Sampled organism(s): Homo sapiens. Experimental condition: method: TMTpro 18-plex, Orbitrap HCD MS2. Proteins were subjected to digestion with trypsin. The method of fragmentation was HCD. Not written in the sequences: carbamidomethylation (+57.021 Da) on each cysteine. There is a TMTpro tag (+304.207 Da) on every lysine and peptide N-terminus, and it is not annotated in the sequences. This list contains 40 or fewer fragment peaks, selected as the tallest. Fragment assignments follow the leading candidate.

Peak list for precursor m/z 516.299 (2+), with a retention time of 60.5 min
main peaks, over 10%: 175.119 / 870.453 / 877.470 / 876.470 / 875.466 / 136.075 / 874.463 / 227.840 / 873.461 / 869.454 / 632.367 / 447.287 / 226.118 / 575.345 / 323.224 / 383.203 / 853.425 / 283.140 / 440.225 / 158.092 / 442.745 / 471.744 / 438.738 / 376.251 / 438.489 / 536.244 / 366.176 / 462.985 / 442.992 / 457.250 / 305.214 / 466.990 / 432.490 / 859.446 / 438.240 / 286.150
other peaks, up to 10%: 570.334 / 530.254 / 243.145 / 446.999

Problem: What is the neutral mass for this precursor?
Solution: Computed: 1030.583 Da. Method: (m/z − 1.00728) × 2.

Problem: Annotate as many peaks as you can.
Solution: y1 (175.119); y4 (457.250); b1 (376.251); b2 (447.287); b3 (575.345); b4 (632.367); y1-NH3 (158.092); y2-NH3 (286.150); y3-NH3 (383.203); y4-NH3 (440.225); internal-QGP (283.140); tag ion (305.214)

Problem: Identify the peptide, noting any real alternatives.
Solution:
1. AAQGPQR (0.95)

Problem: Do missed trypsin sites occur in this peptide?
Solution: Missed cleavages: none.

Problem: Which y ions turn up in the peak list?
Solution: y1 and y4.

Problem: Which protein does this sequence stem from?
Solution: Protein SPT2 homolog (SPTY2D1, Q68D10), residues 568 to 574.

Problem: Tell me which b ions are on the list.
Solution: b1, b2, b3 and b4.